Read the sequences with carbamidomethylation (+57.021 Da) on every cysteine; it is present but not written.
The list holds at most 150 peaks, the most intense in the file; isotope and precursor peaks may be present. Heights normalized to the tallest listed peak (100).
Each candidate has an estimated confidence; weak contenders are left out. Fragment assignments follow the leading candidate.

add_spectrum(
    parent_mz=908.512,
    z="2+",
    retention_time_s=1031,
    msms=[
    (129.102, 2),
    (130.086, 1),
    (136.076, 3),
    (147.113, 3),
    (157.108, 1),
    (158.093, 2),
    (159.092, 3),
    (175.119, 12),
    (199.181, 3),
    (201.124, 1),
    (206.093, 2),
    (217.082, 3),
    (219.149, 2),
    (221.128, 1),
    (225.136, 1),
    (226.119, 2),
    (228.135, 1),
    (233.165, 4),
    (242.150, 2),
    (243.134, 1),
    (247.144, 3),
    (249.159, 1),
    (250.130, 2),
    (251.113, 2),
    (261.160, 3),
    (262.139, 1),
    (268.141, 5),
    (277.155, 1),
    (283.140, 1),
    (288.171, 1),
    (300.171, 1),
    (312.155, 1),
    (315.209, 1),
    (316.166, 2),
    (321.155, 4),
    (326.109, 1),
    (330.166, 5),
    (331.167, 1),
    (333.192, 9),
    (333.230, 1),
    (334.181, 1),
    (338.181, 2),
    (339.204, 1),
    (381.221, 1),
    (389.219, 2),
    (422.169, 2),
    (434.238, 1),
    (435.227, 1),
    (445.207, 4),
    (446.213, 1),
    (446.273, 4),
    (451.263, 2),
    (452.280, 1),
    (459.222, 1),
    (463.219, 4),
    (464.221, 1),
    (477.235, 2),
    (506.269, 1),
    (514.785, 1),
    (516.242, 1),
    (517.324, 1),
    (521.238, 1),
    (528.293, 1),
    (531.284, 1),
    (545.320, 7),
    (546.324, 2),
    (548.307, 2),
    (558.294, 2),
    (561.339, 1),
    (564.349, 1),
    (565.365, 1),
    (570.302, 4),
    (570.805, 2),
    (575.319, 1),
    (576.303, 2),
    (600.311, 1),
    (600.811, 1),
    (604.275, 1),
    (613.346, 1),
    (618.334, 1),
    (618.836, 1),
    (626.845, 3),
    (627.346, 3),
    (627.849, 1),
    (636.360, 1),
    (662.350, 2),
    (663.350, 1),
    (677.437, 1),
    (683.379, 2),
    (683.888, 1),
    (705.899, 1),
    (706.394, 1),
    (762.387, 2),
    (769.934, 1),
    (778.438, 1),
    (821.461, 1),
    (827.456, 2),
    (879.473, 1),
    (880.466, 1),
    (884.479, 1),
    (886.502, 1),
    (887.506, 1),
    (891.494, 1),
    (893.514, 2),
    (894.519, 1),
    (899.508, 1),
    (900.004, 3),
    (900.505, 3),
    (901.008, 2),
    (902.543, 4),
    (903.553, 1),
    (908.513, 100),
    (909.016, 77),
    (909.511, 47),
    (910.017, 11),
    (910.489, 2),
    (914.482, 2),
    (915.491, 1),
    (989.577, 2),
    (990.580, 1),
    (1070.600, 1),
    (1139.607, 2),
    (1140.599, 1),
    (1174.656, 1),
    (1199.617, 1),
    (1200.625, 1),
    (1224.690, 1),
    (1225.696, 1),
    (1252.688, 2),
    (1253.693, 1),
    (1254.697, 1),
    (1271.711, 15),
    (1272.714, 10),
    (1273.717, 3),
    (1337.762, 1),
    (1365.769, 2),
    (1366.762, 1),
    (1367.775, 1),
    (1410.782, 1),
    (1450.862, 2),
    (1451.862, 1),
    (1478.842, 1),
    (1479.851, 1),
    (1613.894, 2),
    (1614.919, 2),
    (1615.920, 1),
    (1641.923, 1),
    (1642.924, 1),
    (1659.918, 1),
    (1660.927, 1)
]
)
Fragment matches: 175.12 is y1 | 338.18 is y2 | 451.26 is y3 | 564.35 is y4 | 677.44 is y5 | 902.54 is y7 | 989.58 is y8 | 1174.66 is y10 | 1271.71 is y11 | 636.36 is y11(2+) | 778.44 is y13(2+) | 261.16 is b2 | 389.22 is b3 | 545.32 is b4 | 827.46 is b7 | 914.48 is b8 | 506.27 is b9(2+) | 1139.61 is b10 | 570.30 is b10(2+) | 1252.69 is b11 | 626.85 is b11(2+) | 1365.77 is b12 | 683.38 is b12(2+) | 1478.84 is b13 | 1641.92 is b14 | 821.46 is b14(2+) | 157.11 is y1-18 | 158.09 is y1-17 | 321.16 is y2-17 | 434.24 is y3-17 | 1410.78 is y12-17 | 705.90 is y12-17(2+) | 769.93 is y13-17(2+) | 528.29 is b4-17 | 618.33 is b11-17(2+) | 233.17 is a2 | 517.32 is a4 | 1224.69 is a11 | 1337.76 is a12 | 1450.86 is a13 | 899.51 is precursor-18(2+) | 900.00 is precursor-17(2+) | 908.51 is precursor(2+) | 226.12 is int. PQ | 242.15 is int. LQ | 249.16 is int. IY-28 | 277.16 is int. IY | 283.14 is int. PGQ | 339.20 is int. PQL | 136.08 is Y immonium | 546.32 is b4 13C | 570.81 is b10(2+) 13C | 618.84 is b11-17(2+) 13C | 627.35 is b11(2+) 13C | 627.85 is b11(2+) 13C2 | 900.51 is precursor-17(2+) 13C | 901.01 is precursor-17(2+) 13C2 | 903.55 is y7 13C | 909.02 is precursor(2+) 13C | 909.51 is precursor(2+) 13C2 | 910.02 is precursor(2+) 13C3 | 915.49 is b8 13C | 990.58 is y8 13C | 1225.70 is a11 13C | 1253.69 is b11 13C | 1254.70 is b11 13C2 | 1272.71 is y11 13C | 1273.72 is y11 13C2 | 1366.76 is b12 13C | 1367.78 is b12 13C2 | 1451.86 is a13 13C | 1479.85 is b13 13C | 1642.92 is b14 13C
Top hit: FLQRPGQSPQLLIYR (secure)
Molecular formula: C84H134N24O21
Theoretical neutral mass: 1815.0155 Da
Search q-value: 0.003
Precursor neutral mass: 1815.009 Da
Peptide ends: one end was not made by the enzyme

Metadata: Proteins were subjected to digestion with trypsin. Run on Q Exactive, fragmented with HCD.